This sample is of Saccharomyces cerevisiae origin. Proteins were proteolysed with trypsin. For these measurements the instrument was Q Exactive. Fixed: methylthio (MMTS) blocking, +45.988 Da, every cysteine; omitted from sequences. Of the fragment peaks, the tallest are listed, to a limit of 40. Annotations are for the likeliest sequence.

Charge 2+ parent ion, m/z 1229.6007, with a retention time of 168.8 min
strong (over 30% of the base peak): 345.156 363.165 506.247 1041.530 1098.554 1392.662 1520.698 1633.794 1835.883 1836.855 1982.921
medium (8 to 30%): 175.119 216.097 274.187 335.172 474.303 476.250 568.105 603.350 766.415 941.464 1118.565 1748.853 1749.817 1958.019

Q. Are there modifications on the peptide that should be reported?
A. The answer is no.

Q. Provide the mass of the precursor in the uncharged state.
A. 2457.187 Da, i.e. (m/z − 1.00728) × 2.

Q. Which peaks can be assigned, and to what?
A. y1 = 175.119 | b2 = 216.097 | y2 = 274.187 | a3 = 335.172 | b3-18 = 345.156 | b3 = 363.165 | y4 = 474.303 | b4 = 476.250 | y5 = 603.350 | y6 = 766.415 | y9 = 1041.530 | y10 = 1098.554 | y12 = 1392.662 | y13 = 1520.698 | y14 = 1633.794 | y15 = 1748.853 | y16 = 1835.883 | y17 = 1982.921

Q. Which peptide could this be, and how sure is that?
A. NTFIFSDLQYMGGAFYETVVR
Chance of being right: 0.90

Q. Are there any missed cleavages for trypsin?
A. No missed cleavages.

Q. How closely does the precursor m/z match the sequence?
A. Taking 1229.5910 as the calculated m/z, the error equals +7.9 ppm.

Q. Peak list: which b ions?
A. b2, b3 and b4.

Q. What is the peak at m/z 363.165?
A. At m/z 363.165 the ion is b3, which denotes the first 3 residues (NTF), charge 1+.